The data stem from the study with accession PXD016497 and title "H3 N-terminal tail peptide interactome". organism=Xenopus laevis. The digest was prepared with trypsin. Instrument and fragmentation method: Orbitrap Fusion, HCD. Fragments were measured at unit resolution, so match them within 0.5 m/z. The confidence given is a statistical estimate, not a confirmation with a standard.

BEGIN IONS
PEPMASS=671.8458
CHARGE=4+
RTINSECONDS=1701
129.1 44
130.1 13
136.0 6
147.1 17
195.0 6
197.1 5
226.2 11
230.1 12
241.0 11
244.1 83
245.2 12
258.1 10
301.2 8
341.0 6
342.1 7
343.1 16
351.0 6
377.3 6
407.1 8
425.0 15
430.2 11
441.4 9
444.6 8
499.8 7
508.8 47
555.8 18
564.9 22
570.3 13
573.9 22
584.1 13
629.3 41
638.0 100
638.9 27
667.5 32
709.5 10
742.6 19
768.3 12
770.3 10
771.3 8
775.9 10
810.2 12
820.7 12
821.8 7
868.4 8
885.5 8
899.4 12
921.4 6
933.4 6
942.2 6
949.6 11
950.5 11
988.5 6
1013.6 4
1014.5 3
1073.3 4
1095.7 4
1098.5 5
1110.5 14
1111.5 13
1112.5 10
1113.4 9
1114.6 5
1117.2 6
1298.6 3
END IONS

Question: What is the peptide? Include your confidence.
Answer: QETTAEKQETQTAKPVEDEVVVPK
Chance of being right: 0.99

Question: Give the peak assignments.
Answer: b11^2+ = 638.0, y2 = 244.1, y1-18 = 129.1, prec-18^4+ = 667.5, b10^2+ = 573.9, y20^3+ or b20-18^3+ = 742.6, y10^2+ = 555.8, y1 = 147.1, y3 = 343.1, y10 = 1110.5, a2 = 230.1, y7-17 = 768.3, y15^2+ = 820.7, b8-17 = 899.4, b2-17 = 241.0, y2-18 = 226.2, b2 = 258.1, b3-17 = 342.1, b3-18 = 341.0, y9 = 1013.6, y9 13C = 1014.5

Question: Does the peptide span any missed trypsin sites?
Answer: The missed-cleavage count is 1, with no cut after K7.

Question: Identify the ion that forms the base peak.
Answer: m/z 638.0 = b11^2+; the first 11 residues (QETTAEKQETQ), charge 2+.